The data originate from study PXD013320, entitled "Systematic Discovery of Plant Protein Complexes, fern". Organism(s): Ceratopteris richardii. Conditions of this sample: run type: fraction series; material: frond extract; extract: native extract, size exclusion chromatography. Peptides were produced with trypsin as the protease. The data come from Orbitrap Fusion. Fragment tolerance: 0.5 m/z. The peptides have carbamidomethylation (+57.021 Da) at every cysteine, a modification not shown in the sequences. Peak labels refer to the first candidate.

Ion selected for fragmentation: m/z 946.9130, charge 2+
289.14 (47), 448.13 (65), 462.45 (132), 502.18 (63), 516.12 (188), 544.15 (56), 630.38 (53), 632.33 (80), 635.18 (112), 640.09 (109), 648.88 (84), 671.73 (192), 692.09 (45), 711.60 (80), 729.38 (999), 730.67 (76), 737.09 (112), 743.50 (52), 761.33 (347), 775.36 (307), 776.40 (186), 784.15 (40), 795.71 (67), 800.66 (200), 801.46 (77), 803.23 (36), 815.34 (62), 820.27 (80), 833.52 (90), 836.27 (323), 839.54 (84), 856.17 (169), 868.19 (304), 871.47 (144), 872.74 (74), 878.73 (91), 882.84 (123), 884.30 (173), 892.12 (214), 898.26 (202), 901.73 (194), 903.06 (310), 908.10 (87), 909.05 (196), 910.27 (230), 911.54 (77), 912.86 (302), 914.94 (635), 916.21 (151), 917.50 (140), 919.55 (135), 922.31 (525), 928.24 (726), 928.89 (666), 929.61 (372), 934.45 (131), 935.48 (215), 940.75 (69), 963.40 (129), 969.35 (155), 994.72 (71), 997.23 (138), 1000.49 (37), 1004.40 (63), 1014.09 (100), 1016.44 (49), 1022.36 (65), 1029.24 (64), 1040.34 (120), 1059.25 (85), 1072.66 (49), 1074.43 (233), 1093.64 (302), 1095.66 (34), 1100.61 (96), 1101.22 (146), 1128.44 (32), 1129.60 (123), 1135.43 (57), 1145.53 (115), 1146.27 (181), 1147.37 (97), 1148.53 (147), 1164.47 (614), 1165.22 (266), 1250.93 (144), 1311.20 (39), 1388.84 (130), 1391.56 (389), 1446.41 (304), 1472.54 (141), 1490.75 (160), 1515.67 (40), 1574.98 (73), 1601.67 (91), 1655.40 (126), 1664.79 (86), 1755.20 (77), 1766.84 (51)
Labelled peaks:
  448.13 b4
  632.33 y5
  729.38 y6
  800.66 y7
  803.23 b8-NH3
  820.27 b8
  871.47 y8
  917.50 b9-H2O
  935.48 b9
  940.75 y9-H2O
  1004.40 b10-H2O
  1022.36 b10
  1093.64 b11
  1164.47 b12
  1388.84 y13
  1515.67 y15-NH3
  1601.67 b16-NH3
Peptide: M[+15.9949]VNSGDEADSAAPEVEQK (probable, 90%)
Calculated monoisotopic mass: 1891.8106 Da; Error: +0.5 ppm; Explained intensity: 20%; Cleavages seen: 8 of 17; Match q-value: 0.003; Source protein: Ubiquitin carboxyl-terminal hydrolase (KP509_24G012200, A0A8T2RSI9); Protein positions: 387-404; Precursor neutral mass: 1891.811 Da